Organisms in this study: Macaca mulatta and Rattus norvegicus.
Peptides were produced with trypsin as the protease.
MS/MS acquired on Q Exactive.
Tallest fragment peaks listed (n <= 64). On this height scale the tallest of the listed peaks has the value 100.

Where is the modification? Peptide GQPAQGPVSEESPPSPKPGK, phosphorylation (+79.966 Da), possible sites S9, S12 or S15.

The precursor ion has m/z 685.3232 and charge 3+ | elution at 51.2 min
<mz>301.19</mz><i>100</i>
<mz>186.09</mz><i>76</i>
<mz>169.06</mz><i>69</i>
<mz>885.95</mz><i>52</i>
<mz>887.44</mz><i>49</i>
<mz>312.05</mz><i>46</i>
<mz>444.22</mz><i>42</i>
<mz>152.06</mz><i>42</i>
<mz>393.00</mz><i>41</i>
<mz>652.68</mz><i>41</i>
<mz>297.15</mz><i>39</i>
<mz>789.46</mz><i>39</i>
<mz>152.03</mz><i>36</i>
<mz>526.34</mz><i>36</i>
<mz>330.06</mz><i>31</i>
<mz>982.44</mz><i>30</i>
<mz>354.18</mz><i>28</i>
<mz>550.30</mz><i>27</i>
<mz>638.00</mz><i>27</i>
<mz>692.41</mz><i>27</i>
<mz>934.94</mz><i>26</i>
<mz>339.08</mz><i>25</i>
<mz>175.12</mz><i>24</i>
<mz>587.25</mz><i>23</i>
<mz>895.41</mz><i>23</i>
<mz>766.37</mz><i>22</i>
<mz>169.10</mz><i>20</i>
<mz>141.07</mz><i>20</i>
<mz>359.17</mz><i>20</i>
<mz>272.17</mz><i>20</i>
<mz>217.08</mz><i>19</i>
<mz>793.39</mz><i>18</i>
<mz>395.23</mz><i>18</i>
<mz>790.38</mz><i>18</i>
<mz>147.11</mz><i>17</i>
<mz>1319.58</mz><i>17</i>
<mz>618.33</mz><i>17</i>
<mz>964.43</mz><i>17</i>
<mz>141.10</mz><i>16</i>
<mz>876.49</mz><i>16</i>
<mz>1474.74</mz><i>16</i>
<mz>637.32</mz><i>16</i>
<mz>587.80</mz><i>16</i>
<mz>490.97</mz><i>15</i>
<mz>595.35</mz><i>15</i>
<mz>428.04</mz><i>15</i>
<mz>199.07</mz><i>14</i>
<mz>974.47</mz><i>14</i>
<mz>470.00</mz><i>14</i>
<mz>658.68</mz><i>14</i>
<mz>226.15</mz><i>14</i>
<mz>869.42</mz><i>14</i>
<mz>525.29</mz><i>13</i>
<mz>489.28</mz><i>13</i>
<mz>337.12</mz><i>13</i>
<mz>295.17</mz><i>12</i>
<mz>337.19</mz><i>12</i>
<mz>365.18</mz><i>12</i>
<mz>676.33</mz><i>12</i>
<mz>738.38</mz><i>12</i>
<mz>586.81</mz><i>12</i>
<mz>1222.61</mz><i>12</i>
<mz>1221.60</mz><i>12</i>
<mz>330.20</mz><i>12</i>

y8^2+ at 444.22, y7 at 790.38 and y8 at 887.44 can be matched with the modification on S15, but not with it on S12. ion(s): y8^2+ at 444.22, y7 at 790.38 and y8 at 887.44 | fits: S15 | does not fit: S9. site: S15 | peptide: GQPAQGPVSEESPPS(+79.97)PKPGK.

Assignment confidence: 0.99
Marked peaks:
147.11: y1 +K
301.19: y3 +PG
526.34: y5 +PK
790.38: y7 +PS(+79.97)
887.44: y8 +P
444.22: y8^2+
974.47: y9 +S
1319.58: y12 +SEE
934.94: y18^2+
186.09: b2 +GQ
354.18: b4 +PA
595.35: y6-98
692.41: y7-98
789.46: y8-98
869.42: y8-18
395.23: y8-98^2+
876.49: y9-98
1221.60: y12-98
1474.74: y15-98
885.95: y18-98^2+
169.06: b2-17
141.10: internal-PA-28
169.10: internal-PA
199.07: internal-SE-18
217.08: internal-SE
226.15: internal-PK
297.15: internal-QPA
550.30: internal-PAQGPV
1222.61: y12-98 iso1